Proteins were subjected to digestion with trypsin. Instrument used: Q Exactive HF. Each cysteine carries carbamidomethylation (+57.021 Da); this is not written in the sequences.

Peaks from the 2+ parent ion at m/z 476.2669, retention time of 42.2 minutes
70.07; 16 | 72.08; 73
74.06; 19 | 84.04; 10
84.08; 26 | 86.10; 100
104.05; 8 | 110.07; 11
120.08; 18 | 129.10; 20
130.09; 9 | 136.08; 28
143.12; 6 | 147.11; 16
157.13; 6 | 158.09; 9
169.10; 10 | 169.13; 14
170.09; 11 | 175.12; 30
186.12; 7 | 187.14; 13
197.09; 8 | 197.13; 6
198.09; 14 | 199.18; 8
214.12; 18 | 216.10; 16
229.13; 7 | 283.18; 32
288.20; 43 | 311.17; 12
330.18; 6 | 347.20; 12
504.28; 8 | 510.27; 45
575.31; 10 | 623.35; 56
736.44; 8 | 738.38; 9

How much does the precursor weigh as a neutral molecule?
950.519 Da, found by subtracting 1.00728 from the m/z and multiplying the difference by 2.

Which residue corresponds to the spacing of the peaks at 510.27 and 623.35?
Delta = 113.08; match: leucine or isoleucine (L/I) (residue mass 113.08).

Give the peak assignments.
| m/z | ion |
|---|---|
| 86.10 | immonium L/I |
| 623.35 | y5 |
| 510.27 | y4 |
| 175.12 | y1 |
| 136.08 | immonium Y |
| 74.06 | immonium T |
| 216.10 | b3 |
| 198.09 | b3-H2O |
| 311.17 | b4-H2O |
| 347.20 | y3 |
| 158.09 | y1-NH3 |
| 736.44 | y6 |
| 229.13 | y2-NH3 |
| 330.18 | y3-NH3 |

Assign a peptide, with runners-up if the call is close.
{"GGTILYTAR": "almost certain, 99%"}

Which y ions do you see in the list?
y1, y3, y4, y5 and y6.

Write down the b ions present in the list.
b3.